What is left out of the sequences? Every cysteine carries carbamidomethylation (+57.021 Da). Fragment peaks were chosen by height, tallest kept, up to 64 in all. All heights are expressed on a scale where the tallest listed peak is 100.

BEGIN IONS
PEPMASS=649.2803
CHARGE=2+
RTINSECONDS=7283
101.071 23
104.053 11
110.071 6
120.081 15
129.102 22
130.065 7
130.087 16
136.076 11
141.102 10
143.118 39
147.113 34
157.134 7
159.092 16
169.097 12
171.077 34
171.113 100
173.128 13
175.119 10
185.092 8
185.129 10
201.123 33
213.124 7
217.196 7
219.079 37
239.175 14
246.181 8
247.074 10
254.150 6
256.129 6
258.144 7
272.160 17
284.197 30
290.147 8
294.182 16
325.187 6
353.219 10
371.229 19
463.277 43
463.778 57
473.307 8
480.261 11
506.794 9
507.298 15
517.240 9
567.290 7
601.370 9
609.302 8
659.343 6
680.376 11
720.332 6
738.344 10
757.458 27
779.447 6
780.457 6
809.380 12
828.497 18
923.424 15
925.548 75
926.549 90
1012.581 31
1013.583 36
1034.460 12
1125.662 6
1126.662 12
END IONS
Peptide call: N[Deamidated]MQNAEEWFK
Est. probability: 0.99
Modifications: deamidation on N1 | Mass error: +1.2 ppm | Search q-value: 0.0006 | Protein: Neurofilament light polypeptide (NEFL, P07196) | Position in protein: 272-281 | Organism: Homo sapiens | Stretches of unproven order: N1-M2
Ion assignments:
imm(Q) 101.071
imm(M) 104.053
imm(F) 120.081
y(1)-H2O+ 129.102
y(1)-NH3+ 130.087
y(1)+ 147.113
imm(W) 159.092
a(2)+ 219.079
b(2)+ 247.074
y(2)+ 294.182
y(3)+ 480.261
y(8)-H2O++ 517.240
y(4)+ 609.302
y(5)-H2O+ 720.332
y(5)+ 738.344
y(6)+ 809.380
y(7)+ 923.424
y(8)-NH3+ 1034.460

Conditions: Derived from Homo sapiens. Sample conditions: material: brain tissue; clinical group: control. Digest: trypsin. Setup: Q Exactive HF, HCD.